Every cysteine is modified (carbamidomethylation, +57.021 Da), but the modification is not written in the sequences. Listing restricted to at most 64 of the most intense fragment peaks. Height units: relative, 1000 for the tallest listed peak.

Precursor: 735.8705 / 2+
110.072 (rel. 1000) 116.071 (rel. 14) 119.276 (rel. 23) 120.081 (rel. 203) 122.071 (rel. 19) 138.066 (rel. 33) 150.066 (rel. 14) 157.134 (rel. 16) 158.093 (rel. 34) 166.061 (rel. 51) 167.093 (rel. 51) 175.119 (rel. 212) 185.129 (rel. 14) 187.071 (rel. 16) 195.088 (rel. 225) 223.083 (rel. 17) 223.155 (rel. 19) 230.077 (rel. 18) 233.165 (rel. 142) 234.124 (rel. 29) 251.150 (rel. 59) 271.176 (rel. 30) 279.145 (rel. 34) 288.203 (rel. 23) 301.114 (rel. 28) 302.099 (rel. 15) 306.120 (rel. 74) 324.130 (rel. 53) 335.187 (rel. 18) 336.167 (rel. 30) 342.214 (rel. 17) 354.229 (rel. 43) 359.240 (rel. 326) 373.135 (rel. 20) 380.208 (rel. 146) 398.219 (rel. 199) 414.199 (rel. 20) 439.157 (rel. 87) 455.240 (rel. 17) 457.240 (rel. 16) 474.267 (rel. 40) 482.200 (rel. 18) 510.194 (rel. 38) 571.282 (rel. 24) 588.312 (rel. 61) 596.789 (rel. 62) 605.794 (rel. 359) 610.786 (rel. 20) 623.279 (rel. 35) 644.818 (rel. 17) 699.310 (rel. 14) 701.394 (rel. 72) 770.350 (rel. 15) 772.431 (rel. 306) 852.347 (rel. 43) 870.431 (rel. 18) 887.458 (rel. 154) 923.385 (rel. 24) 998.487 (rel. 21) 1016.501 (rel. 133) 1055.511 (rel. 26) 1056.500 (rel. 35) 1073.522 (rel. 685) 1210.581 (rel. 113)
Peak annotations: H immonium at 110.07, y(10) at 1073.52, y(11)²⁺ at 605.79, y(3) at 359.24, y(7) at 772.43, internal-HG at 195.09, y(1) at 175.12, F immonium at 120.08, b(3) at 398.22, y(8) at 887.46, b(3)-H2O at 380.21, a(2) at 233.17, y(9) at 1016.50, y(11) at 1210.58, internal-HGED at 439.16, internal-HGE-H2O at 306.12, y(6) at 701.39, y(11)-H2O²⁺ at 596.79, y(5) at 588.31, internal-IH at 251.15, internal-HGE at 324.13, internal-HG-CO at 167.09, y(4) at 474.27, y(10)-NH3 at 1056.50, y(1)-NH3 at 158.09, y(2)-NH3 at 271.18, internal-NDA at 301.11, y(10)-H2O at 1055.51, y(5)-NH3 at 571.28, y(2) at 288.20, y(9)-H2O at 998.49, internal-GEDA at 373.14, internal-DALN at 414.20, internal-IH-CO at 223.16, internal-ND at 230.08, y(8)-NH3 at 870.43, b(4) at 455.24, y(3)-NH3 at 342.21, internal-AL-CO at 157.13, y(4)-NH3 at 457.24, internal-GE at 187.07, internal-GED at 302.10, b(7) at 770.35, internal-AL at 185.13, b(6) at 699.31
Best match: FIHGEDALNDAIR, 0.99
Elemental formula: C64H99N19O21
Calculated mass: 1469.7263 Da
Share of listed intensity explained: 91%
Cleavages seen: 11 of 12
Residues whose order the peaks leave open: F1-I2

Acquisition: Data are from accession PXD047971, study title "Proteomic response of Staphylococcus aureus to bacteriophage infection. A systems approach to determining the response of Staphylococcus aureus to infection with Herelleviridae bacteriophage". Organism of origin: Staphylococcus aureus. Experimental condition: strain: SA191REV (sequence type 239); material: cells; medium: LB. Digestion enzyme: trypsin. The mass spectrometer was Q Exactive HF.